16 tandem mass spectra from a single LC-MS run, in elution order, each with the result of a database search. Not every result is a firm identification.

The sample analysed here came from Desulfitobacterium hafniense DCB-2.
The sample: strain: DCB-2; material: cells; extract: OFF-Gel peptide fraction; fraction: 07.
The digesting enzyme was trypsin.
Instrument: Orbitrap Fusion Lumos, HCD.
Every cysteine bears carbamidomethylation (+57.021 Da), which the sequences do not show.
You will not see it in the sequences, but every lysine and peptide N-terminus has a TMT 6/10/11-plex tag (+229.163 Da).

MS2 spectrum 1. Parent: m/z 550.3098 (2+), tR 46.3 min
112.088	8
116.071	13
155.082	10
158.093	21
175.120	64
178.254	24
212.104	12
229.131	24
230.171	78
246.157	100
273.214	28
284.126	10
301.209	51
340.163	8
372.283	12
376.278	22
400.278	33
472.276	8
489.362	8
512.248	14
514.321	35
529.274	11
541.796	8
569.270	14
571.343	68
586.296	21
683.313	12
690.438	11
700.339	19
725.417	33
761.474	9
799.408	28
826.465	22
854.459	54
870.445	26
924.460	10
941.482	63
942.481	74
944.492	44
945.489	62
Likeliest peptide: AVNGPGEAR (near certain)
Modifications: only the fixed ones
Theoretical neutral mass: 1098.5985 Da
Precursor mass error: +6.0 ppm
Source protein: 4-hydroxy-3-methylbut-2-en-1-yl diphosphate synthase (flavodoxin) (ispG, B8FR29)
Measured neutral mass: 1098.605 Da
Residues whose order the peaks leave open: P5-G6
Peak labels:
* 175.12 = y1
* 246.16 = y2
* 529.27 = y5
* 586.30 = y6
* 700.34 = y7
* 799.41 = y8
* 301.21 = b1
* 400.28 = b2
* 514.32 = b3
* 571.34 = b4
* 725.42 = b6
* 854.46 = b7
* 158.09 = y1-NH3
* 229.13 = y2-NH3
* 512.25 = y5-NH3
* 569.27 = y6-NH3
* 683.31 = y7-NH3
* 273.21 = a1
* 372.28 = a2
* 826.47 = a7
* 541.80 = precursor-NH3(2+)
* 155.08 = int GP
* 212.10 = int GPG
* 284.13 = int PGE
* 112.09 = imm(R-NH3)
* 230.17 = tag ion

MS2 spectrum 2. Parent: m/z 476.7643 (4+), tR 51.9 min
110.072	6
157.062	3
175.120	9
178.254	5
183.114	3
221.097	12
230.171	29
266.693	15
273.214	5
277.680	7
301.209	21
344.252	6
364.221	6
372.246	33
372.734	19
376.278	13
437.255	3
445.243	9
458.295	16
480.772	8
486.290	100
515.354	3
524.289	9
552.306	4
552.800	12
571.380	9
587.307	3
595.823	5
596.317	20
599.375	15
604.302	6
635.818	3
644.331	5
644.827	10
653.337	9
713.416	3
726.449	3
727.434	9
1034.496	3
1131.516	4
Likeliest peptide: AANINSGSSEPN[Deamidated]RK (near certain)
Modifications: deamidation on N12
Theoretical neutral mass: 1903.0165 Da
Precursor mass error: +6.1 ppm
Source protein: Large ribosomal subunit protein uL11 (rplK, B8G1V0)
Measured neutral mass: 1903.028 Da
Residues whose order the peaks leave open: P11-N12
Peak labels:
* 376.28 = y1
* 266.69 = y2(2+)
* 372.73 = y4(2+)
* 437.26 = y5(2+)
* 480.77 = y6(2+)
* 524.29 = y7(2+)
* 552.80 = y8(2+)
* 596.32 = y9(2+)
* 653.34 = y10(2+)
* 301.21 = b1
* 372.25 = b2
* 486.29 = b3
* 599.38 = b4
* 713.42 = b5
* 515.35 = y2-NH3
* 726.45 = y4-H2O
* 727.43 = y4-NH3
* 364.22 = y4-NH3(2+)
* 587.31 = y9-H2O(2+)
* 644.33 = y10-H2O(2+)
* 644.83 = y10-NH3(2+)
* 273.21 = a1
* 344.25 = a2
* 458.30 = a3
* 571.38 = a4
* 230.17 = tag ion

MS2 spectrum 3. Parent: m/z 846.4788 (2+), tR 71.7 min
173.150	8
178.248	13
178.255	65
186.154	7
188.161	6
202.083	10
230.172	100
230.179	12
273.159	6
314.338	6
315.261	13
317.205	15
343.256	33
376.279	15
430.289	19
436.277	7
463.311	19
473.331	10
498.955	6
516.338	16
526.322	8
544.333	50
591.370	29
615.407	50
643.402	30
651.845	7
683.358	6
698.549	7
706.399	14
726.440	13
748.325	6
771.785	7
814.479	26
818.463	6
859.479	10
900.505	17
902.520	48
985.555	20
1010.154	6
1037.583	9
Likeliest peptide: LSNVM[Oxidation]PVDQSK (near certain)
Modifications: oxidation on M5
Theoretical neutral mass: 1690.9330 Da
Precursor mass error: +6.0 ppm
Source protein: Hydrogen:quinone oxidoreductase (Dhaf_2742, B8FWF6)
Measured neutral mass: 1690.943 Da
Residues whose order the peaks leave open: P6-V7
Peak labels:
* 376.28 = y1
* 463.31 = y2
* 591.37 = y3
* 706.40 = y4
* 902.52 = y6
* 343.26 = b1
* 430.29 = b2
* 544.33 = b3
* 643.40 = b4
* 985.56 = y7-CH4SO
* 526.32 = b3-H2O
* 726.44 = b5-CH4SO
* 1037.58 = b8-CH4SO
* 315.26 = a1
* 516.34 = a3
* 615.41 = a4
* 814.48 = precursor-CH4SO(2+)
* 230.17 = tag ion

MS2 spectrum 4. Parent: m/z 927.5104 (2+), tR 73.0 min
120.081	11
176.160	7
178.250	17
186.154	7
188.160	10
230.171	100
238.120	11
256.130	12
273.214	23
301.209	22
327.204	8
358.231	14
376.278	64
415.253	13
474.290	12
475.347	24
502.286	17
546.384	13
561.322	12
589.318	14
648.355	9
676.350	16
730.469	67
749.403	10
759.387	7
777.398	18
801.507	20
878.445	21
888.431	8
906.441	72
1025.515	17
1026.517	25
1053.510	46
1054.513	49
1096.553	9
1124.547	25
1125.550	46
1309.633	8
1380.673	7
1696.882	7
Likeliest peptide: AGGSSSTEFAPSAVK (near certain)
Modifications: only the fixed ones
Theoretical neutral mass: 1852.9936 Da
Precursor mass error: +6.8 ppm
Source protein: Aspartate-semialdehyde dehydrogenase (asd, B8FQZ0)
Measured neutral mass: 1853.006 Da
Residues whose order the peaks leave open: P11-S12
Peak labels:
* 376.28 = y1
* 475.35 = y2
* 546.38 = y3
* 730.47 = y5
* 801.51 = y6
* 301.21 = b1
* 358.23 = b2
* 415.25 = b3
* 502.29 = b4
* 589.32 = b5
* 676.35 = b6
* 777.40 = b7
* 906.44 = b8
* 1053.51 = b9
* 1124.55 = b10
* 759.39 = b7-H2O
* 888.43 = b8-H2O
* 273.21 = a1
* 474.29 = a4
* 561.32 = a5
* 648.36 = a6
* 749.40 = a7
* 878.45 = a8
* 1025.52 = a9
* 1096.55 = a10
* 238.12 = int APS-H2O
* 256.13 = int APS
* 120.08 = imm(F)
* 230.17 = tag ion
* 1054.51 = b9+i

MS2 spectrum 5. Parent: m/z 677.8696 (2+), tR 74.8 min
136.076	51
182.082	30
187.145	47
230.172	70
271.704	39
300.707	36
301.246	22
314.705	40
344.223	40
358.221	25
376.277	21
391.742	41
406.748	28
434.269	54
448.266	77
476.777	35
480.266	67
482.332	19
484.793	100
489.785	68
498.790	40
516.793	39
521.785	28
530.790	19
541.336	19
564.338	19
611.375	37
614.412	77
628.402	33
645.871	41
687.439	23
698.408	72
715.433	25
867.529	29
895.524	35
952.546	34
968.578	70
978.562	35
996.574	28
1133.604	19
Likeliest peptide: RLESPM[Oxidation]TLY (near certain)
Modifications: oxidation on M6
Theoretical neutral mass: 1353.7165 Da
Precursor mass error: +6.0 ppm
Source protein: Tyrosine--tRNA ligase (tyrS, B8G0N6)
Measured neutral mass: 1353.725 Da
Residues whose order the peaks leave open: R1-E3
Peak labels:
* 182.08 = y1
* 628.40 = b3
* 715.43 = b4
* 358.22 = b4(2+)
* 406.75 = b5(2+)
* 480.27 = b6(2+)
* 530.79 = b7(2+)
* 482.33 = b2-NH3
* 611.38 = b3-NH3
* 698.41 = b4-NH3
* 895.52 = b6-CH4SO
* 996.57 = b7-CH4SO
* 521.79 = b7-H2O(2+)
* 687.44 = a4
* 645.87 = precursor-CH4SO(2+)
* 136.08 = imm(Y)
* 230.17 = tag ion

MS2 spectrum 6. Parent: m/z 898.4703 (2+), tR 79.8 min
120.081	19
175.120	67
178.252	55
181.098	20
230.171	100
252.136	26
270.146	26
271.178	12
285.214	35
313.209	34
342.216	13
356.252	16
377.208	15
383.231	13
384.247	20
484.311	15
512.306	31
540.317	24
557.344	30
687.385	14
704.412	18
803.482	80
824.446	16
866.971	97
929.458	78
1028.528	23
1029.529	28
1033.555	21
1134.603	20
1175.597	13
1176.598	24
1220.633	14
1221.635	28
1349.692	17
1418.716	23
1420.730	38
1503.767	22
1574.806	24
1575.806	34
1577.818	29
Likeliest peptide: M[Oxidation]AQSTNDVFPTAIR (very likely)
Modifications: oxidation on M1
Theoretical neutral mass: 1794.9137 Da
Precursor mass error: +6.9 ppm
Source protein: Aspartate ammonia-lyase (Dhaf_4355, B8FVF8)
Measured neutral mass: 1794.926 Da
Residues whose order the peaks leave open: A2-Q3, S4-D7, P10-I13
Peak labels:
* 175.12 = y1
* 557.34 = y5
* 704.41 = y6
* 803.48 = y7
* 1220.63 = y11
* 377.21 = b1
* 271.18 = y2-NH3
* 342.22 = y3-NH3
* 540.32 = y5-NH3
* 687.39 = y6-NH3
* 384.25 = b2-CH4SO
* 512.31 = b3-CH4SO
* 929.46 = b7-CH4SO
* 1028.53 = b8-CH4SO
* 1175.60 = b9-CH4SO
* 252.14 = int PTA-H2O
* 270.15 = int PTA
* 383.23 = int PTAI
* 120.08 = imm(F)
* 230.17 = tag ion
* 1029.53 = b8-CH4SO+i

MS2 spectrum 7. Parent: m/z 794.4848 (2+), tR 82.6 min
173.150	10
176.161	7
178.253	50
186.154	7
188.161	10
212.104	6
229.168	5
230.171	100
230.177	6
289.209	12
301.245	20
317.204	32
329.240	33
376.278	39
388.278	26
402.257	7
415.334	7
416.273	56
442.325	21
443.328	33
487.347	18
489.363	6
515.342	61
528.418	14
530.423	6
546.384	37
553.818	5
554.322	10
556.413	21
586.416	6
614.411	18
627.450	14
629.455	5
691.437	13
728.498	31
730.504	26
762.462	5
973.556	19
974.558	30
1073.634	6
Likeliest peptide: SVVVPNTDGLK at M+1 (near certain)
Modifications: only the fixed ones
Theoretical neutral mass: 1585.9445 Da
Source protein: UPF0597 protein DSY1109 (DSY1109, Q24YJ4)
Measured neutral mass: 1586.955 Da (M+1 peak)
Residues whose order the peaks leave open: P5-N6, T7-D8
Peak labels:
* 376.28 = y1
* 489.36 = y2
* 546.38 = y3
* 762.46 = y5
* 973.56 = y7
* 317.20 = b1
* 416.27 = b2
* 515.34 = b3
* 614.41 = b4
* 289.21 = a1
* 388.28 = a2
* 487.35 = a3
* 586.42 = a4
* 230.17 = tag ion
* 974.56 = y7+i

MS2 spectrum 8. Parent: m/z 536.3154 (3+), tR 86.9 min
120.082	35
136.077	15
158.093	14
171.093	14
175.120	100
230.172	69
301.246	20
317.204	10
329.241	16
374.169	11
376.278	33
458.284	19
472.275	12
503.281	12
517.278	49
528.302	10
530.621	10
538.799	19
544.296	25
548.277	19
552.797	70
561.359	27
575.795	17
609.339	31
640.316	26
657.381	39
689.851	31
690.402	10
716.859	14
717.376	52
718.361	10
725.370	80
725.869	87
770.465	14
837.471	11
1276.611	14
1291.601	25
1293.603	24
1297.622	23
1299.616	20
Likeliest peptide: SP[Oxidation]NLIFEGQK (likely)
Measured neutral mass: 1605.924 Da
Peak labels:
* 376.28 = y1
* 561.36 = y3
* 690.40 = y4
* 837.47 = y5
* 317.20 = b1
* 544.30 = b3
* 657.38 = b4
* 770.47 = b5
* 120.08 = imm(F)
* 230.17 = tag ion

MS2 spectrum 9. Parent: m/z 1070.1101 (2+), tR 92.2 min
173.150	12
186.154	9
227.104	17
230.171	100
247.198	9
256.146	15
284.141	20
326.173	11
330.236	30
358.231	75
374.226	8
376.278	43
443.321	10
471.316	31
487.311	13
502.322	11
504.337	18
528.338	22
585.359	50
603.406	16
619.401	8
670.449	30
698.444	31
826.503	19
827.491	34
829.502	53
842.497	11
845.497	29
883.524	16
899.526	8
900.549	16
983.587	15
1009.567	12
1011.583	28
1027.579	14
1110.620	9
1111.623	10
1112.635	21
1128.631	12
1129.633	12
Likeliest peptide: QLGGIQGQPW[Oxidation]PEVQK (toss-up) or QLGGIQGQP[Oxidation]WPEVQK (long shot) or QLGGIQGQPWP[Oxidation]EVQK (long shot)
The site of the modification is ambiguous.
Measured neutral mass: 2138.206 Da
Peak labels under the best match:
* 376.28 = y1
* 504.34 = y2
* 603.41 = y3
* 829.50 = y5
* 1128.63 = y7
* 358.23 = b1
* 471.32 = b2
* 528.34 = b3
* 585.36 = b4
* 698.44 = b5
* 826.50 = b6
* 883.52 = b7
* 1011.58 = b8
* 487.31 = y2-NH3
* 1110.62 = y7-H2O
* 330.24 = a1
* 443.32 = a2
* 670.45 = a5
* 983.59 = a8
* 227.10 = int PE
* 326.17 = int PEV
* 230.17 = tag ion
* 1111.62 = y7-H2O+i
* 1129.63 = y7+i

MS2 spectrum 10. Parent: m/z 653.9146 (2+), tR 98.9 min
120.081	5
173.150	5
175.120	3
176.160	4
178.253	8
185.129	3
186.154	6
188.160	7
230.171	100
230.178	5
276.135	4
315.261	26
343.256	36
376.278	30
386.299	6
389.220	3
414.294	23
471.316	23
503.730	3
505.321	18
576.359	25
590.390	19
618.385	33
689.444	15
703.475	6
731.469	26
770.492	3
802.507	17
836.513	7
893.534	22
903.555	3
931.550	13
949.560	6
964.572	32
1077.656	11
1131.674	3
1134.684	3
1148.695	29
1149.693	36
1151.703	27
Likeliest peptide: LAGFLAEK (near certain)
Modifications: only the fixed ones
Theoretical neutral mass: 1305.8062 Da
Precursor mass error: +6.4 ppm
Source protein: YdjG (Dhaf_3076, B8G038)
Measured neutral mass: 1305.815 Da
Residues whose order the peaks leave open: none
Peak labels:
* 376.28 = y1
* 505.32 = y2
* 576.36 = y3
* 689.44 = y4
* 836.51 = y5
* 893.53 = y6
* 964.57 = y7
* 343.26 = b1
* 414.29 = b2
* 471.32 = b3
* 618.39 = b4
* 731.47 = b5
* 802.51 = b6
* 931.55 = b7
* 315.26 = a1
* 386.30 = a2
* 590.39 = a4
* 703.48 = a5
* 903.56 = a7
* 185.13 = int LA
* 276.14 = int AGF
* 389.22 = int AGFL
* 120.08 = imm(F)
* 230.17 = tag ion

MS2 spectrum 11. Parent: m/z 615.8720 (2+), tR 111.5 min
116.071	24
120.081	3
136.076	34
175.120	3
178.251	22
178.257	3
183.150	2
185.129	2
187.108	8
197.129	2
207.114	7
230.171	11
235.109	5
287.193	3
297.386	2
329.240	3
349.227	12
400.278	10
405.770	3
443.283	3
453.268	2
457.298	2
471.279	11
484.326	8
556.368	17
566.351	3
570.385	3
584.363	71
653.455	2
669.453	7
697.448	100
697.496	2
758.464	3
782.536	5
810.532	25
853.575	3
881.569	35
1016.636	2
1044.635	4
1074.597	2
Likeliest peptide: GPSIIIAYAP (near certain)
Modifications: only the fixed ones
Theoretical neutral mass: 1229.7223 Da
Precursor mass error: +5.8 ppm
Source protein: Pyruvate:ferredoxin oxidoreductase (Dhaf_0054, B8FY18)
Measured neutral mass: 1229.729 Da
Residues whose order the peaks leave open: P2-S3
Peak labels:
* 116.07 = y1
* 187.11 = y2
* 287.19 = b1
* 471.28 = b3
* 584.36 = b4
* 697.45 = b5
* 810.53 = b6
* 881.57 = b7
* 1044.64 = b8
* 453.27 = b3-H2O
* 566.35 = b4-H2O
* 443.28 = a3
* 556.37 = a4
* 669.45 = a5
* 782.54 = a6
* 853.58 = a7
* 1016.64 = a8
* 185.13 = int IA
* 207.11 = int AY-CO
* 235.11 = int AY
* 136.08 = imm(Y)
* 230.17 = tag ion

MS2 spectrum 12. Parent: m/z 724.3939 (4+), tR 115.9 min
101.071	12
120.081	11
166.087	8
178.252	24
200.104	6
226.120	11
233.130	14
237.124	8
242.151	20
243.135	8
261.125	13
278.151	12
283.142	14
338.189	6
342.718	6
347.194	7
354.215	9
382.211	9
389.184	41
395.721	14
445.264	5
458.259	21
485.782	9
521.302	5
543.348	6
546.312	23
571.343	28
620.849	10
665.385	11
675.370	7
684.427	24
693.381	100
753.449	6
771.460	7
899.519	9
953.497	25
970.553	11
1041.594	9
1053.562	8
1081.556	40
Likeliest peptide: NNILSQAAQAM[Oxidation]LAQANQQPQGVLQL (likely) or NNILSQAAQAMLAQANQQP[Oxidation]QGVLQL (long shot)
The site of the modification is ambiguous.
Source protein: Flagellin (Dhaf_4189, B8FTV4)
Measured neutral mass: 2893.546 Da
Peak labels under the best match:
* 458.26 = b2
* 571.34 = b3
* 684.43 = b4
* 771.46 = b5
* 899.52 = b6
* 970.55 = b7
* 1041.59 = b8
* 242.15 = y2-H2O
* 243.14 = y2-NH3
* 753.45 = b5-H2O
* 543.35 = a3
* 283.14 = int PQG
* 382.21 = int PQGV
* 101.07 = imm(Q)

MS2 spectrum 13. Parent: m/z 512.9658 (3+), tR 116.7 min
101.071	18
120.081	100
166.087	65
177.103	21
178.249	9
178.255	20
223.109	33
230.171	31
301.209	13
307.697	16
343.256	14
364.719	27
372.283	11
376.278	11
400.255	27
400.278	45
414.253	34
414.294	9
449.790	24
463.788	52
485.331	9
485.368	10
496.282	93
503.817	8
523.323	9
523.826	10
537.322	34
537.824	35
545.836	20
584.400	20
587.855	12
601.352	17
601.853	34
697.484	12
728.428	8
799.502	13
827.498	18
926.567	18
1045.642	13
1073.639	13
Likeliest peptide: RLDNVVFQLGF (near certain)
Modifications: only the fixed ones
Theoretical neutral mass: 1535.8663 Da
Precursor mass error: +6.0 ppm
Source protein: Small ribosomal subunit protein uS4 (rpsD, B8G1Z3)
Measured neutral mass: 1535.876 Da
Residues whose order the peaks leave open: R1-D3
Peak labels:
* 166.09 = y1
* 223.11 = y2
* 307.70 = b3(2+)
* 728.43 = b4
* 364.72 = b4(2+)
* 827.50 = b5
* 414.25 = b5(2+)
* 926.57 = b6
* 463.79 = b6(2+)
* 1073.64 = b7
* 537.32 = b7(2+)
* 601.35 = b8(2+)
* 799.50 = a5
* 1045.64 = a7
* 101.07 = imm(Q)
* 120.08 = imm(F)
* 230.17 = tag ion
* 537.82 = b7(2+)+i

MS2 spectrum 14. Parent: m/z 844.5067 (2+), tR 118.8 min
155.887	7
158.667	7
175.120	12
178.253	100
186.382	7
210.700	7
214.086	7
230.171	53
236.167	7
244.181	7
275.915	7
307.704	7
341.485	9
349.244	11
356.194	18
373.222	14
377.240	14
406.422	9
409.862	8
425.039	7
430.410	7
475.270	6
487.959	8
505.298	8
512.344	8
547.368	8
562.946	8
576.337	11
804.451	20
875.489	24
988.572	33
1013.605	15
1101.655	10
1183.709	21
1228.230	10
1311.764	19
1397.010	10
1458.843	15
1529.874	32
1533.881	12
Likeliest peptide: FQAVQ[Deamidated]ALILTPTR (near certain)
Modifications: deamidation on Q5
Theoretical neutral mass: 1686.9871 Da
Precursor mass error: +6.9 ppm
Source protein: ATP-dependent RNA helicase CshA (Dhaf_3118, B8G080)
Measured neutral mass: 1686.999 Da
Residues whose order the peaks leave open: L9-T10, P11-T12
Peak labels:
* 175.12 = y1
* 373.22 = y3
* 1013.61 = y9
* 1183.71 = y11
* 1311.76 = y12
* 377.24 = b1
* 505.30 = b2
* 576.34 = b3
* 804.45 = b5
* 875.49 = b6
* 988.57 = b7
* 1101.66 = b8
* 356.19 = y3-NH3
* 349.24 = a1
* 230.17 = tag ion

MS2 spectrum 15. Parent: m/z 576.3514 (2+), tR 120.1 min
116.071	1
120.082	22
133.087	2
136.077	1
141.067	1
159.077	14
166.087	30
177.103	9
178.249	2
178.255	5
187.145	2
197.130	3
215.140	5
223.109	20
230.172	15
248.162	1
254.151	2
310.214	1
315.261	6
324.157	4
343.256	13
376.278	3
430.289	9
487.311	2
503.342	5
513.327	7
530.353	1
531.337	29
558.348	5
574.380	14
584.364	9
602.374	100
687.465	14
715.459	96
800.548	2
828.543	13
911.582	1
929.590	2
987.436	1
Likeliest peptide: ISTALITGF (near certain)
Modifications: only the fixed ones
Theoretical neutral mass: 1150.6801 Da
Precursor mass error: +7.1 ppm
Source protein: Ferrous iron transport protein B (Dhaf_0292, B8G0U1)
Measured neutral mass: 1150.688 Da
Residues whose order the peaks leave open: none
Peak labels:
* 166.09 = y1
* 223.11 = y2
* 324.16 = y3
* 343.26 = b1
* 430.29 = b2
* 531.34 = b3
* 602.37 = b4
* 715.46 = b5
* 828.54 = b6
* 929.59 = b7
* 513.33 = b3-H2O
* 584.36 = b4-H2O
* 911.58 = b7-H2O
* 315.26 = a1
* 503.34 = a3
* 574.38 = a4
* 687.47 = a5
* 800.55 = a6
* 141.07 = int TG-H2O
* 159.08 = int TG
* 187.15 = int IT-CO
* 197.13 = int IT-H2O
* 215.14 = int IT
* 120.08 = imm(F)
* 230.17 = tag ion

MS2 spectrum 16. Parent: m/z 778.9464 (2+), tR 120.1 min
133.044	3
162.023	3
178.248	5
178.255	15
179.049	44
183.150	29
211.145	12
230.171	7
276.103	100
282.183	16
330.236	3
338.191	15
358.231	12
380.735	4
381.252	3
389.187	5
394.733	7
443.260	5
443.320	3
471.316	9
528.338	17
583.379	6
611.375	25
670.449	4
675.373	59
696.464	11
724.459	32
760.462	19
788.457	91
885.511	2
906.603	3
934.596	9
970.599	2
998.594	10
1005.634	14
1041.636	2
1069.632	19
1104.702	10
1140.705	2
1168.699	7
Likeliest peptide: QLGM[Oxidation]IPIAVLPC (near certain)
Modifications: oxidation on M4
Theoretical neutral mass: 1555.8669 Da
Precursor mass error: +7.3 ppm
Source protein: 4-hydroxy-2-oxovalerate aldolase (Dhaf_1245, B8G187)
Measured neutral mass: 1555.878 Da
Residues whose order the peaks leave open: none
Peak labels:
* 179.05 = y1
* 276.10 = y2
* 389.19 = y3
* 358.23 = b1
* 471.32 = b2
* 528.34 = b3
* 675.37 = b4
* 788.46 = b5
* 885.51 = b6
* 998.59 = b7
* 1069.63 = b8
* 1168.70 = b9
* 611.38 = b4-CH4SO
* 724.46 = b5-CH4SO
* 934.60 = b7-CH4SO
* 1005.63 = b8-CH4SO
* 1104.70 = b9-CH4SO
* 330.24 = a1
* 443.32 = a2
* 760.46 = a5
* 970.60 = a7
* 1041.64 = a8
* 1140.71 = a9
* 183.15 = int IP-CO
* 211.15 = int IP
* 282.18 = int PIA
* 381.25 = int PIAV
* 133.04 = imm(C(cam))
* 230.17 = tag ion